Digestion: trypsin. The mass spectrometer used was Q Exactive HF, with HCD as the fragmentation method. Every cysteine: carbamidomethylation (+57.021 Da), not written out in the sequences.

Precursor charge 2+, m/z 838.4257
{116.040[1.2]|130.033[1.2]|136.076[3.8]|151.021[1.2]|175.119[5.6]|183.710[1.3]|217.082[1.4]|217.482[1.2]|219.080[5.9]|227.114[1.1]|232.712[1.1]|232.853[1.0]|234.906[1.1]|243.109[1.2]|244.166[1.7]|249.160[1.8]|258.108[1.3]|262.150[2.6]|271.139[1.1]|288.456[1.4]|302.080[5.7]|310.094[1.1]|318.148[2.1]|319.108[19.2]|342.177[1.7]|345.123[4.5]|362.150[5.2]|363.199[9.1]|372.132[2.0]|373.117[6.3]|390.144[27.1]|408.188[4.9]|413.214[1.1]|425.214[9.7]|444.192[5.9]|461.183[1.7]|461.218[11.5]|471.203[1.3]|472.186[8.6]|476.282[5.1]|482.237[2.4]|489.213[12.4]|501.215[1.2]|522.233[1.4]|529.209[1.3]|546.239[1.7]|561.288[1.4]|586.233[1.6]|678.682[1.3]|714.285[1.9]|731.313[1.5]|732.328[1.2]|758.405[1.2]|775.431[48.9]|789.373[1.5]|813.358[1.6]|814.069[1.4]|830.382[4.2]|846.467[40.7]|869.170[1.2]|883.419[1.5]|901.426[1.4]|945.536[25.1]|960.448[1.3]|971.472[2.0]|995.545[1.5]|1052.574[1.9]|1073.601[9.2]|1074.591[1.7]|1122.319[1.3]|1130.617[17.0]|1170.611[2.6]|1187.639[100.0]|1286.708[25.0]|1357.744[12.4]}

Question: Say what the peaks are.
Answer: y1 +R = 175.12; y2 +S = 262.15; y3 +T = 363.20; y4 +I = 476.28; y7 +PTT = 775.43; y8 +A = 846.47; y9 +V = 945.54; y10 +Q = 1073.60; y11 +G = 1130.62; y12 +G = 1187.64; y13 +V = 1286.71; y14 +A = 1357.74; b3 +GNM(+15.99) = 319.11; b4 +A = 390.14; b5 +V = 489.21; b6 +G = 546.24; b8 +GQ = 731.31; b9 +V = 830.38; b10 +A = 901.43; y7-NH3 = 758.41; y12-NH3 = 1170.61; b3-NH3 = 302.08; b4-H2O = 372.13; b4-NH3 = 373.12; b5-CH4SO = 425.21; b5-H2O = 471.20; b5-NH3 = 472.19; b6-CH4SO = 482.24; b6-NH3 = 529.21; b7-NH3 = 586.23; b8-NH3 = 714.29; b9-NH3 = 813.36; a4 = 362.15; a5 = 461.22; internal-M(+15.99)A = 219.08; internal-GGQ = 243.11; internal-M(+15.99)AV = 318.15; internal-VGGQ = 342.18

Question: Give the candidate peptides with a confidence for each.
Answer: GNM(+15.99)AVGGQVAPTTITSR
ID confidence: 99%

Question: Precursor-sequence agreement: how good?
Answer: Theory gives m/z 838.4252; the error is then +0.6 ppm.

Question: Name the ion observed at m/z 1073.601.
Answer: The peak at m/z 1073.601 is assigned to y10, which represents the last 10 residues (QVAPTTITSR), charge 1+.